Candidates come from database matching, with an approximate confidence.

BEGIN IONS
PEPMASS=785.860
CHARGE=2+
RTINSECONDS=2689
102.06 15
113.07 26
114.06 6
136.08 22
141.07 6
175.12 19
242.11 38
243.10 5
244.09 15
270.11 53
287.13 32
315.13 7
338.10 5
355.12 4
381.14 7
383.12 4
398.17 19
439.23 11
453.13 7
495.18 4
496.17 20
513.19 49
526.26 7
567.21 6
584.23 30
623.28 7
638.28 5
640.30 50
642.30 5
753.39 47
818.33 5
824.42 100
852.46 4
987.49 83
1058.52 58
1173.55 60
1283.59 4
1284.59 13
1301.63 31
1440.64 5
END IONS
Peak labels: 175.12: y1 +R, 439.23: y3 +YT, 526.26: y4 +S, 640.30: y5 +N, 753.39: y6 +I, 824.42: y7 +A, 987.49: y8 +Y, 1058.52: y9 +A, 1173.55: y10 +D, 141.07: b1 +[Delta:H(2)C(2)]-N, 270.11: b2 +E, 398.17: b3 +Q, 513.19: b4 +D, 584.23: b5 +A, 818.33: b7 +YA, 623.28: y5-NH3, 1283.59: y11-H2O, 1284.59: y11-NH3, 642.30: y11-H2O(2+), 381.14: b3-NH3, 495.18: b4-H2O, 496.17: b4-NH3, 567.21: b5-NH3, 113.07: a1, 242.11: a2, 244.09: internal QD, 315.13: internal QDA, 102.06: immonium E, 136.08: immonium Y
Best match: [Delta:H(2)C(2)]-NEQDAYAINSYTR (0.70); alternatively something else (0.30)
Observed mass: 1569.705 Da

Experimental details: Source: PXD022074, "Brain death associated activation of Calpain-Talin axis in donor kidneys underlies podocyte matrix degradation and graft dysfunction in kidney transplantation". Organism(s): Homo sapiens. Conditions of this sample: run type: fraction series; material: kidney cortex biopsy, pooled; fraction: gel slice 15. Peptides were produced with trypsin as the protease. Measurements were performed with Q Exactive HF as the instrument.